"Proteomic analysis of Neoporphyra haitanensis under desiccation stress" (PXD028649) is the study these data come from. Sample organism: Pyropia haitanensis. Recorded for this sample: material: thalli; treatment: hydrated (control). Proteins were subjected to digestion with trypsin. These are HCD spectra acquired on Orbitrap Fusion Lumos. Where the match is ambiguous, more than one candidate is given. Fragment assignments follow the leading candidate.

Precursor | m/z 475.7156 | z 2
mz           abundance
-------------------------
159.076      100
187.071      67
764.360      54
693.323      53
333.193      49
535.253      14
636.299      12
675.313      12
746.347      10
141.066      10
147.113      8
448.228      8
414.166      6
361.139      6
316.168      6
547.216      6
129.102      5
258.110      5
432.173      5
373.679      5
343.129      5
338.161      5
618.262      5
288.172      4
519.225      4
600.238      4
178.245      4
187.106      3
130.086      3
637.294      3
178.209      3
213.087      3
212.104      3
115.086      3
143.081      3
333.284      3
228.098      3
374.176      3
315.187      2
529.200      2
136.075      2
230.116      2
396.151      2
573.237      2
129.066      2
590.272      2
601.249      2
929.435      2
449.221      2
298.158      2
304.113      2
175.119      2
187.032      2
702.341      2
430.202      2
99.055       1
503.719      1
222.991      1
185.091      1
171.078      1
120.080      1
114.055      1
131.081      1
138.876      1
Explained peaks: 147.11 is y1, 333.19 is y2, 535.25 is y4, 636.30 is y5, 693.32 is y6, 764.36 is y7, 187.07 is b2, 258.11 is b3, 129.10 is y1-H2O, 130.09 is y1-NH3, 316.17 is y2-NH3, 675.31 is y6-H2O, 338.16 is y6-H2O++, 746.35 is y7-H2O, 373.68 is y7-H2O++, 159.08 is a2, 230.12 is a3, 115.09 is AA-CO internal, 129.07 is AG internal, 143.08 is AA internal, 304.11 is TSD internal, 361.14 is GTSD internal
Call: DAAGTSDWK (confidence 99%)
Molecular formula: C40H59N11O16
Error: +2.7 ppm
Share of listed intensity explained: 77%
Source protein: Uncharacterized protein (I4F81_011650, A0ACC3CGW6)